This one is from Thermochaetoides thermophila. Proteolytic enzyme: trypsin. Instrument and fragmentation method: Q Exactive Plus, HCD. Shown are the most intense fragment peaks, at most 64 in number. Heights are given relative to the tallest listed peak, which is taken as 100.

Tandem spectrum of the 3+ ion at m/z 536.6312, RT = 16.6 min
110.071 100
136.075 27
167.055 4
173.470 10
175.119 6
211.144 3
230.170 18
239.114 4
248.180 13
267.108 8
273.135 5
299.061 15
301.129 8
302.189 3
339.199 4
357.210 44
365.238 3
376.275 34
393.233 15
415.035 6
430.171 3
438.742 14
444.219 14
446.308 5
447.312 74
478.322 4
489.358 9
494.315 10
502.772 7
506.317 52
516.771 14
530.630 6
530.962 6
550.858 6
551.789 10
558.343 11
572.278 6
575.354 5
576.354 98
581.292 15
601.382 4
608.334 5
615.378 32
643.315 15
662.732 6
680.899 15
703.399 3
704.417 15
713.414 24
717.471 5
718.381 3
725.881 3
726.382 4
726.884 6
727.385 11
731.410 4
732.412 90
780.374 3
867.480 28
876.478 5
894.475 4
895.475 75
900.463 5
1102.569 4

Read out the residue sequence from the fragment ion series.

With m/z 536.6312 and charge 3+, the precursor has a neutral mass of 1606.872 Da.

y-ion ladder, read starting at the C-terminus, from H2O plus a proton (19.018):
y1 376.275: +357.257 = K(+229.16)
y2 447.312: +71.037 = A
y3 576.354: +129.042 = E
y4 713.414: +137.060 = H
y5 876.478: +163.064 = Y
y7 1102.569: +226.091 = a gap that fits E + P (order open)
Step from the final y ion to the whole peptide (MH+): 505.31 = a gap that fits L/I + Y, after taking off the terminal +229.16 (order open)

b fragments, read from the N-terminus, starting with one proton (1.007):
b1 393.233: +392.226 = Y with the terminal +229.16
b2 506.317: +113.084 = L/I
b4 732.412: +226.095 = a gap that fits E + P (order open)
b5 895.475: +163.063 = Y

These steps get as far as (tmt)-YL<gap 226.095>YHEAK(tmt), leaving the gaps open. Read L as L or I.

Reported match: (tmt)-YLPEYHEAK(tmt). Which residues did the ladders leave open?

226.095 Da is PE, whose residues add up to 226.095.
The peptide's calculated mass is 1606.876 Da.

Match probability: 0.99
Peaks accounted for: Imm-H (110.071), y3 (576.354), b4 (732.412), b5 (895.475), y2 (447.312), b2 (506.317), y4 2+ (357.210), y1 (376.275), a5 (867.480), Imm-Y (136.075), y4 (713.414), whole tag (230.170), a4 (704.417), b1 (393.233), b7 2+ (581.292), b6 2+ (516.771), y5 2+ (438.742), y3-H2O (558.343), y7 2+ (551.789), int. YH (301.129), int. HE (267.108), prec-H2O 3+ isotope (530.962), prec-H2O 3+ (530.630), y8 2+ (608.334), y5 (876.478), int. YH-CO (273.135), a2 (478.322), int. HE-CO (239.114), y7 (1102.569), int. EYH (430.171), int. LP (211.144), a1 (365.238)